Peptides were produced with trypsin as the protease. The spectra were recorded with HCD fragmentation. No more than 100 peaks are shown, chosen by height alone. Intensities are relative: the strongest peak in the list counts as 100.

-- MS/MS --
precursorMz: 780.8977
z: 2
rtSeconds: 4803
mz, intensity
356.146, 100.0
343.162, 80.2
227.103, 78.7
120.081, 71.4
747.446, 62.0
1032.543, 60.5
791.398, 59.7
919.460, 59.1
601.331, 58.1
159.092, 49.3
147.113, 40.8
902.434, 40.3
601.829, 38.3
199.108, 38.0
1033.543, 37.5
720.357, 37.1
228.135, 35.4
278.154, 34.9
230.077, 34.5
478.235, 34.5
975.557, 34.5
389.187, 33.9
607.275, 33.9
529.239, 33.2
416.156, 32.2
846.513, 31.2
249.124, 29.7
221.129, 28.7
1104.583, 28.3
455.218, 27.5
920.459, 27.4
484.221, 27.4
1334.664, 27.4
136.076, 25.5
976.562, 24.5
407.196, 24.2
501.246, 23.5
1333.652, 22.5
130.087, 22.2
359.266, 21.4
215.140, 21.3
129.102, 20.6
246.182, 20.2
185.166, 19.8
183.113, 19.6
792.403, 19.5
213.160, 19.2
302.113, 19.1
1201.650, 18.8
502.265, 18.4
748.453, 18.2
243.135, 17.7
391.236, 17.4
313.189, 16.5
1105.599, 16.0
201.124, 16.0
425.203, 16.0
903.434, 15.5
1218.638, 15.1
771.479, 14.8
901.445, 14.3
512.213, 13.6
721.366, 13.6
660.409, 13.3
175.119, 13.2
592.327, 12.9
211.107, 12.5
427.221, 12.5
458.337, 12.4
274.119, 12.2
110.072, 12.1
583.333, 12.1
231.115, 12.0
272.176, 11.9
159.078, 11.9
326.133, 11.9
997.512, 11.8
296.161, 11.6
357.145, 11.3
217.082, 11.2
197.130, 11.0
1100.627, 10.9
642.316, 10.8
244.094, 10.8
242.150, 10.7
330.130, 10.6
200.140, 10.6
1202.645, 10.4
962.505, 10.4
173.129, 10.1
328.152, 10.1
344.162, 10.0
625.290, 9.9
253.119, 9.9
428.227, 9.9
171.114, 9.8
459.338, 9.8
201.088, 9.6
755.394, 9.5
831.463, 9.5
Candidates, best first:
1. INDWLQALEAEMK (90%)
Modifications: none
Elemental formula: C69H109N17O22S
Calculated monoisotopic mass: 1559.7654 Da
Explained intensity: 43%
Bond coverage: 11 of 12
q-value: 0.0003
Observed mass: 1559.781 Da
Labelled peaks: y1 147.113, y2 278.154, y3 407.196, y4 478.235, y5 607.275, y6 720.357, y7 791.398, y8 919.460, y9 1032.543, y11 1333.652, b2 228.135, b3 343.162, b4 529.239, b5 642.316, y1-H2O 129.102, y1-NH3 130.087, y3-H2O 389.187, y8-H2O 901.445, y8-NH3 902.434, b2-NH3 211.107, b3-NH3 326.133, b4-NH3 512.213, b5-NH3 625.290, a2 200.140, a4 501.246, LQA internal 313.189, EAE internal 330.130, NDW internal 416.156, WLQ internal 428.227, imm W 159.092, b3 iso1 344.162, y6 iso1 721.366, y7 iso1 792.403, y8-NH3 iso1 903.434, y8 iso1 920.459, y9 iso1 1033.543, y11 iso1 1334.664